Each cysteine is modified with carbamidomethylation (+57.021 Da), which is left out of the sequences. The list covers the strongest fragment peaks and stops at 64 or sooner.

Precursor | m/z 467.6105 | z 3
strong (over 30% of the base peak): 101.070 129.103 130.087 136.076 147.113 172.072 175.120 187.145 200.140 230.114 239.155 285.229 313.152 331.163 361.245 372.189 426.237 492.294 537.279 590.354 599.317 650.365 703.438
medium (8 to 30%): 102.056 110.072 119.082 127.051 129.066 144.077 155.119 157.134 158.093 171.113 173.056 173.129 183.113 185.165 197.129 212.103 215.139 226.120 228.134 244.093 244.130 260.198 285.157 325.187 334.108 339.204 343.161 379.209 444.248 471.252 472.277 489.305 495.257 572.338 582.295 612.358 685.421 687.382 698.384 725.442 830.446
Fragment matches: 147.11 (y1), 260.20 (y2), 361.25 (y3), 489.31 (y4), 590.35 (y5), 703.44 (y6), 228.13 (b2), 471.25 (b4), 599.32 (b6), 698.38 (b7), 129.10 (y1-H2O), 130.09 (y1-NH3), 472.28 (y4-NH3), 572.34 (y5-H2O), 685.42 (y6-H2O), 339.20 (b3-NH3), 582.30 (b6-NH3), 200.14 (a2), 244.09 (int. DGA), 313.15 (int. TQT-H2O), 331.16 (int. TQT), 343.16 (int. DGAV), 372.19 (int. KDGA), 444.25 (int. LTQT), 101.07 (imm(Q))
Likeliest peptide: NLKDGAVLTQTIK (99%)
Modified residues: none; Theoretical neutral mass: 1399.8035 Da; Error: +4.4 ppm; Explained intensity: 48%; Bond coverage: 9 of 12; From protein: Elongation factor P (efp, A0AA87NMJ5); Precursor neutral mass: 1399.810 Da

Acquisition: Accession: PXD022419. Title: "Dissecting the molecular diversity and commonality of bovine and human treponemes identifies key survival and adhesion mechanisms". Experimental condition: material: cell pellet. The sample was digested using trypsin. The peptides were measured on Q Exactive.